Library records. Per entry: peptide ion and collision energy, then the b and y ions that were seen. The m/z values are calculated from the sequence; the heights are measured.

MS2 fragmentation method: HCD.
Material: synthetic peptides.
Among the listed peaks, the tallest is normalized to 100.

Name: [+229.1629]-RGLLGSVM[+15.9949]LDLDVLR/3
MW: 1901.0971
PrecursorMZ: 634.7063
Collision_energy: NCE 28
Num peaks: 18
175.119 60 y1
387.271 100 y3
407.261 40 b6²⁺
443.293 60 b2
456.795 70 b7²⁺
502.298 30 y4
530.313 70 b8²⁺
586.855 10 b9²⁺
615.382 90 y5
644.368 50 b10²⁺
730.409 90 y6
758.424 80 b12²⁺
758.924 90 y14²⁺
807.958 20 b13²⁺
813.514 30 b6
843.493 70 y7
912.583 20 b7
990.529 20 y8

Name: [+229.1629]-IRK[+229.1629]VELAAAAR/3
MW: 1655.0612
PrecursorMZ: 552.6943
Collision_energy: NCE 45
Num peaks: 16
175.119 100 y1
246.156 3 y2
317.193 2 y3
343.254 20 b1
388.230 4 y4
459.267 5 y5
499.355 5 b2
542.866 15 b5²⁺
572.352 11 y6
579.364 4 y9²⁺
599.408 11 b6²⁺
634.926 21 b7²⁺
670.445 13 b8²⁺
701.394 4 y7
705.964 7 b9²⁺
800.462 4 y8

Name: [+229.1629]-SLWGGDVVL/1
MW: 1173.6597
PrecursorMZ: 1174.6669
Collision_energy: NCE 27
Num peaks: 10
231.170 4 y2
317.202 21 b1
430.286 59 b2
616.366 54 b3
673.387 21 b4
730.409 12 b5
745.388 7 y7
845.435 100 b6
944.504 54 b7
1043.572 36 b8

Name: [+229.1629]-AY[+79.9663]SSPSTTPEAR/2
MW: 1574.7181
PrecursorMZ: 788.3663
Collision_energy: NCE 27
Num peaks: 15
175.119 22 y1
246.156 100 y2
301.207 14 b1
472.251 85 y4
544.237 9 b2
573.299 30 y5
631.269 12 b3
674.347 18 y6
718.301 32 b4
858.432 39 y8
945.464 11 y9
1032.496 11 y10
1104.481 14 b8
1330.577 49 b10
1401.614 11 b11

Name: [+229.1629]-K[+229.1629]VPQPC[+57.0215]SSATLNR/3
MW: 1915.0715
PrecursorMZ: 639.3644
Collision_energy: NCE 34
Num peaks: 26
175.119 15 y1
289.162 3 y2
294.218 18 b1²⁺
343.752 50 b2²⁺
392.278 6 b3²⁺
402.246 2 y3
456.308 100 b4²⁺
503.243 17 y9²⁺
504.834 2 b5²⁺
574.331 3 y5
584.849 9 b6²⁺
587.428 14 b1
615.798 5 y11²⁺
628.365 8 b7²⁺
661.363 6 y6
671.881 8 b8²⁺
686.497 17 b2
707.400 11 b9²⁺
748.395 15 y7
757.924 14 b10²⁺
814.466 3 b11²⁺
871.487 6 b12²⁺
908.425 8 y8
911.608 9 b4
1005.478 42 y9
1230.590 14 y11

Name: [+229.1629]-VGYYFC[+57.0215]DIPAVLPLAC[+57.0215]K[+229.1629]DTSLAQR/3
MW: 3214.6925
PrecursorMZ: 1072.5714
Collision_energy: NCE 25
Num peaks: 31
175.119 17 y1
329.239 27 b1
374.215 5 y3
386.260 4 b2
487.299 4 y4
549.323 17 b3
654.351 6 y9²⁺
675.378 60 y6
689.869 4 y10²⁺
712.387 20 b4
790.405 5 y7
794.938 57 y12²⁺
851.480 22 y13²⁺
859.455 15 b5
901.014 7 y14²⁺
985.059 58 y16²⁺
1041.601 100 y17²⁺
1134.513 91 b7
1179.130 13 y19²⁺
1213.654 8 b17²⁺
1247.597 73 b8
1252.664 15 y20²⁺
1271.168 58 b18²⁺
1307.694 5 y9
1334.195 18 y21²⁺
1378.731 4 y10
1415.687 10 b10
1521.298 12 b23²⁺
1588.868 40 y12
1627.839 10 b12
1701.952 7 y13

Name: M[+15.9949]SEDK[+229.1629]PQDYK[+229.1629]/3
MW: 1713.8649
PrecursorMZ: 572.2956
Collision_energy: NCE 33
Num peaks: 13
235.075 15 b2
376.276 60 y1
418.705 17 b5²⁺
440.242 93 y5²⁺
539.339 67 y2
618.871 73 y6²⁺
654.366 96 y3
676.385 18 y7²⁺
740.906 40 y8²⁺
782.425 30 y4
784.422 17 y9²⁺
836.402 33 b5
879.477 100 y5

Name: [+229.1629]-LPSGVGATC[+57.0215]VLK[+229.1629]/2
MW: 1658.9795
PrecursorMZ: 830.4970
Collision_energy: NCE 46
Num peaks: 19
343.254 100 b1
376.276 73 y1
440.307 4 b2
489.360 44 y2
527.339 8 b3
584.361 22 b4
588.428 15 y3
683.429 9 b5
740.450 13 b6
748.459 14 y4
811.488 6 b7
849.507 10 y5
912.535 4 b8
920.544 4 y6
977.565 7 y7
1072.566 3 b9
1133.655 1 y9
1220.687 2 y10
1317.740 3 y11

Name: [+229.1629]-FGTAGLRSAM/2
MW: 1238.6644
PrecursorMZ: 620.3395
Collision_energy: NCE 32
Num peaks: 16
150.058 32 y1
221.095 12 y2
308.127 4 y3
377.239 44 b1
434.260 18 b2
464.229 6 y4
466.779 98 b7²⁺
510.295 35 b8²⁺
535.308 28 b3
545.814 60 b9²⁺
634.334 17 y6
663.366 92 b5
705.371 25 y7
776.450 60 b6
806.419 16 y8
863.440 100 y9

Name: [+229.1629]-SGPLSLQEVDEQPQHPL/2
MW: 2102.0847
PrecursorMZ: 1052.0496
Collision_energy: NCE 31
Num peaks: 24
229.155 55 y2
317.202 19 b1
366.214 71 y3
374.224 19 b2
471.276 3 b3
584.361 42 b4
591.325 74 y5
671.393 45 b5
784.477 55 b6
848.426 16 y7
912.535 55 b7
937.976 77 b15²⁺
963.453 10 y8
986.502 10 b16²⁺
1041.578 68 b8
1062.521 6 y9
1140.646 52 b9
1191.564 6 y10
1255.673 74 b10
1319.623 3 y11
1384.716 58 b11
1512.774 100 b12
1737.886 26 b14
1874.945 3 b15

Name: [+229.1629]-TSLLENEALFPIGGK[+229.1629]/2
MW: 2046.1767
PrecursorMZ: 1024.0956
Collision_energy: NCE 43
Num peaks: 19
331.218 41 b1
376.276 28 y1
418.250 95 b2
433.297 27 y2
490.319 84 y3
531.334 92 b3
603.403 13 y4
644.418 53 b4
700.456 100 y5
773.461 44 b5
847.524 25 y6
887.504 29 b6
960.608 4 y7
1016.546 41 b7
1031.645 3 y8
1087.583 34 b8
1160.688 1 y9
1200.667 11 b9
1347.736 2 b10